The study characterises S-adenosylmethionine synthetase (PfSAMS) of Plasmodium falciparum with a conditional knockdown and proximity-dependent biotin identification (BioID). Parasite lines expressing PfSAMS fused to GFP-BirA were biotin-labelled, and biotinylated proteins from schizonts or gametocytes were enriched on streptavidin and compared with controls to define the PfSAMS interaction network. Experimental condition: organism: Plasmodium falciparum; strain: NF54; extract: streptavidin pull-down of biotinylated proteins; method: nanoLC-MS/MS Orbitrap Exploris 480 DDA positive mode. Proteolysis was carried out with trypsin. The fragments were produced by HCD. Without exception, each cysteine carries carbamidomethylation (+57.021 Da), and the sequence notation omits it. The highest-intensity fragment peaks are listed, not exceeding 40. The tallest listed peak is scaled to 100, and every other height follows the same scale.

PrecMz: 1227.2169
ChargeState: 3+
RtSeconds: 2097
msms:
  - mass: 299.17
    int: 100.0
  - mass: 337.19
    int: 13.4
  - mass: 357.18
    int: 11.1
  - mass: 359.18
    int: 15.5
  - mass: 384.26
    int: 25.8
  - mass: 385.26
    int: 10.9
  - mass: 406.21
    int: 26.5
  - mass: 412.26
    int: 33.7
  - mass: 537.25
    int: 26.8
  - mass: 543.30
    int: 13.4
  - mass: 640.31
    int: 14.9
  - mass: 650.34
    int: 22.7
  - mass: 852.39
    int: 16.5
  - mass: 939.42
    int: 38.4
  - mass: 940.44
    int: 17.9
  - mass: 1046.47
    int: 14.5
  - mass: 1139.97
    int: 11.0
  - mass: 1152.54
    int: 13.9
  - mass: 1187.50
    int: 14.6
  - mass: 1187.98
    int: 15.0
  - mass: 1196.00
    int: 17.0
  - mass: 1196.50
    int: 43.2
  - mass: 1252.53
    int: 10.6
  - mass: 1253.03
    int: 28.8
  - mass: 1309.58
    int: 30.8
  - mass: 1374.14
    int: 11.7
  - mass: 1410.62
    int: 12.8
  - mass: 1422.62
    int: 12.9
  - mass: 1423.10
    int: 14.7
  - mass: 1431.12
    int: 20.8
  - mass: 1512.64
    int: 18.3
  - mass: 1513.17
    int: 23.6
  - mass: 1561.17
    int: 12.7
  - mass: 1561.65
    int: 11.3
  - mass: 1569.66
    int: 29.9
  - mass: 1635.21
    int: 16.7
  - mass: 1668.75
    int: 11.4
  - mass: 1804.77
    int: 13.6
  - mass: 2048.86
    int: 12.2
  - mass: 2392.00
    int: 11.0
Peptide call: LANLMNYNELINNDDEHEQEQNVSSDIMCVK - high, 90%
Modifications: only the fixed ones | Chemical formula: C151H239N43O58S3 | Calculated mass: 3678.6236 Da | Error: +1.4 ppm | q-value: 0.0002 | Measured neutral mass: 3678.629 Da
Peak assignments: b3 at 299.17 | int NEL at 357.18 | int NLM at 359.18 | a4 at 384.26 | y3 at 406.21 | b4 at 412.26 | y4 at 537.25 | b5 at 543.30 | b6-NH3 at 640.31 | y5 at 650.34 | y7 at 852.39 | y8 at 939.42 | b9-NH3 at 1046.47 | y10 at 1152.54 | y20-NH3(2+) at 1187.50 | y20(2+) at 1196.00 | y20(2+) isotope at 1196.50 | y21(2+) at 1252.53 | y21(2+) isotope at 1253.03